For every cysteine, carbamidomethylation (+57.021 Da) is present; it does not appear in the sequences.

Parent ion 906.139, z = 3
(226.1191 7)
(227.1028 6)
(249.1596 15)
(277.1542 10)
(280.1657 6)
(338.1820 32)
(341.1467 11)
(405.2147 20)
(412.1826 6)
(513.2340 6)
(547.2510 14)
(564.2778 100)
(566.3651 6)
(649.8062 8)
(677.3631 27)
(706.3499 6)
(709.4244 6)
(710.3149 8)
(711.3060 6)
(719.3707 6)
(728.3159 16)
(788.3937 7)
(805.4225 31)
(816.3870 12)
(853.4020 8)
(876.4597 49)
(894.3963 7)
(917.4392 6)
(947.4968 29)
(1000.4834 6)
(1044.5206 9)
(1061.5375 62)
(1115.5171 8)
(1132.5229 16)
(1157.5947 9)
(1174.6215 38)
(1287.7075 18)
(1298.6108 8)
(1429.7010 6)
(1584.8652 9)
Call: LYQPQDATTNPSLILNAAQIPEYR - 0.99
PTMs: none
Chemical formula: C121H190N32O39
Calculated monoisotopic mass: 2715.3868 Da
Intensity explained: 86%
Backbone bonds with an ion: 14 of 23
Precursor neutral mass: 2715.395 Da
Order taken from the database: L1-Y2, P4-A7, T9-N10, P11-L13, P21-E22, Y23-R24
Annotation: 226.1191 int(QP), 227.1028 int(PE), 249.1596 a_2, 277.1542 b_2, 338.1820 y_2, 341.1467 int(PQD), 405.2147 b_3, 412.1826 int(PQDA), 513.2340 int(PQDAT), 547.2510 y_4-NH3, 564.2778 y_4, 677.3631 y_5, 788.3937 y_6-NH3, 805.4225 y_6, 816.3870 b_7, 876.4597 y_7, 917.4392 b_8, 947.4968 y_8, 1000.4834 b_9-H2O, 1044.5206 y_9-NH3, 1061.5375 y_9, 1132.5229 b_10, 1157.5947 y_10-NH3, 1174.6215 y_10, 1287.7075 y_11, 1298.6108 b_12-H2O, 1429.7010 b_13, 1584.8652 y_14

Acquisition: The proteins were cleaved with trypsin. Fragment spectra were generated by HCD and measured on Q Exactive HF.